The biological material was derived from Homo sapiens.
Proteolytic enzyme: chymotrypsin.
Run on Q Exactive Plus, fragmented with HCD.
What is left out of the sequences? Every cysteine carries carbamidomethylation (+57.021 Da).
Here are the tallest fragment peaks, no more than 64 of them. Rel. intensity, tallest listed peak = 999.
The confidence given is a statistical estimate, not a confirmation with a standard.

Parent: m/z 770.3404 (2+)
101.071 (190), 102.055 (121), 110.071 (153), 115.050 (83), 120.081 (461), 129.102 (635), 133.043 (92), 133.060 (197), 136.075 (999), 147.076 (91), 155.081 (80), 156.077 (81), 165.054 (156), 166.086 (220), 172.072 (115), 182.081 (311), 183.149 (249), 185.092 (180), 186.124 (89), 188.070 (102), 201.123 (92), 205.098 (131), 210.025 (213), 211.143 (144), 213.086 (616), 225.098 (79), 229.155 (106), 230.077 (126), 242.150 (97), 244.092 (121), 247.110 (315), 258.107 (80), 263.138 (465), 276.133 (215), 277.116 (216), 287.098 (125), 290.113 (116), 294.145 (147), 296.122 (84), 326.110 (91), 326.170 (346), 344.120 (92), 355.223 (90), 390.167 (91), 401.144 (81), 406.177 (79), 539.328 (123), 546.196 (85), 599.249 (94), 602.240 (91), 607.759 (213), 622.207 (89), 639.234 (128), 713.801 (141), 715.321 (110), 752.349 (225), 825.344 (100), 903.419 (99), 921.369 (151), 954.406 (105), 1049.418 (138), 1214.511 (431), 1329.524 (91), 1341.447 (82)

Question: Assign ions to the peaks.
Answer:
Imm-Q 101.071
Imm-F 120.081
Imm-C(cam) 133.043
Imm-Y 136.075
y1 166.086
a2 183.149
b2 211.143
y2-H2O 276.133
y2-NH3 277.116
y2 294.145
b3 326.170
internal-PYQ[Deamidated] 390.167
y9-NH3²⁺ 599.249
internal-PDPYQ[Deamidated] 602.240
y9²⁺ 607.759
y11²⁺ 713.801
b6 715.321
y6 825.344
y7 954.406
y9 1214.511
y10 1329.524

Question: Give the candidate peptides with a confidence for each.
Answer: LPDPYQ[Deamidated]KQCDQF, fairly high

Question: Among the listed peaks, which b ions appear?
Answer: b2, b3 and b6.